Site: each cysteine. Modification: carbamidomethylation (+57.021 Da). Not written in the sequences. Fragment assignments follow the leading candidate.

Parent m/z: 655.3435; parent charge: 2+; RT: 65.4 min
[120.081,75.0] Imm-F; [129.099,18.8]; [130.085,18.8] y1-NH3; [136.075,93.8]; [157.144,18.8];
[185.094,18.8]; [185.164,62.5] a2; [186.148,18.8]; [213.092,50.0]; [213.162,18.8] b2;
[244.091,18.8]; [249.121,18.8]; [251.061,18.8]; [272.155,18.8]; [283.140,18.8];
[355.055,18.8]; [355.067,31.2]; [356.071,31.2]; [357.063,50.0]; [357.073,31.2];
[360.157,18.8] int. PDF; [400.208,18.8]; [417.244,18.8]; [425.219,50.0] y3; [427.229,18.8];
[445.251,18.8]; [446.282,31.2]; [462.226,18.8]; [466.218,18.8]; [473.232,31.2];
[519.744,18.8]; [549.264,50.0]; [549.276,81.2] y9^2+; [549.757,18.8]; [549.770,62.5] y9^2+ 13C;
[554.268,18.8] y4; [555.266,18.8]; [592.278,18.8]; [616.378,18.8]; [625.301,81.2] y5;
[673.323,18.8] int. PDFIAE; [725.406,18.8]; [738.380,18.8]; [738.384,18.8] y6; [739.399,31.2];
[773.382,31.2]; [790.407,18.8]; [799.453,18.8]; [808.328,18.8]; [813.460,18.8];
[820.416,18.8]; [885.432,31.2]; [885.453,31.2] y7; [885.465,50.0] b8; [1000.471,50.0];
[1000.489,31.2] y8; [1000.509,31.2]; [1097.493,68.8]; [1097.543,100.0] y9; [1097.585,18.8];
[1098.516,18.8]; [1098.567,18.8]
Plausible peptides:
- LVPDFIAEFMK: 99%
Molecular formula: C63H96N12O16S
Theoretical neutral mass: 1308.6788 Da
Matched intensity: 38%
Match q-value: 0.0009
Neutral mass: 1308.672 Da

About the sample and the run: The sample analysed here came from Vitis vinifera. The sample: material: leaf apoplastic fluid; extract: apoplastic proteins, methanol/ammonium acetate precipitated, in-gel trypsin digest. Proteolysis was carried out with trypsin. Measurements were performed with TripleTOF 6600 as the instrument.